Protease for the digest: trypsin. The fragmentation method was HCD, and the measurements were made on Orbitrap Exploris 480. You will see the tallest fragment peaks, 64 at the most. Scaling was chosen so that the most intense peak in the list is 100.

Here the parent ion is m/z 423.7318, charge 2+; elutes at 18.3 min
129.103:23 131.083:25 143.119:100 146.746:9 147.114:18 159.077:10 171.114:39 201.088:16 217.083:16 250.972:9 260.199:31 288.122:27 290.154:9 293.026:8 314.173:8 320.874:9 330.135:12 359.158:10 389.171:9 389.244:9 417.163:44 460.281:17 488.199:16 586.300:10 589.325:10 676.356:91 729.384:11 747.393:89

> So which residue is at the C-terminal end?
Lysine (K).

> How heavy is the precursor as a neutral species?
The value is 845.449 Da, the product of (m/z − 1.00728) and 2.

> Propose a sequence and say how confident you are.
VASEAEIK [99%]

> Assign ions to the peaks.
147.114 y1; 260.199 y2; 389.244 y3; 460.281 y4; 589.325 y5; 676.356 y6; 747.393 y7; 171.114 b2; 129.103 y1-H2O; 729.384 y7-H2O; 143.119 a2; 131.083 int(AS-CO); 159.077 int(AS); 201.088 int(EA); 217.083 int(SE); 288.122 int(ASE); 314.173 int(AEI); 330.135 int(EAE); 359.158 int(ASEA); 417.163 int(SEAE)

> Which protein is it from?
DnaJ homolog subfamily B member 6 isoform X1 (LOC113508013, A0A7E5X2T4), residues 13 to 20.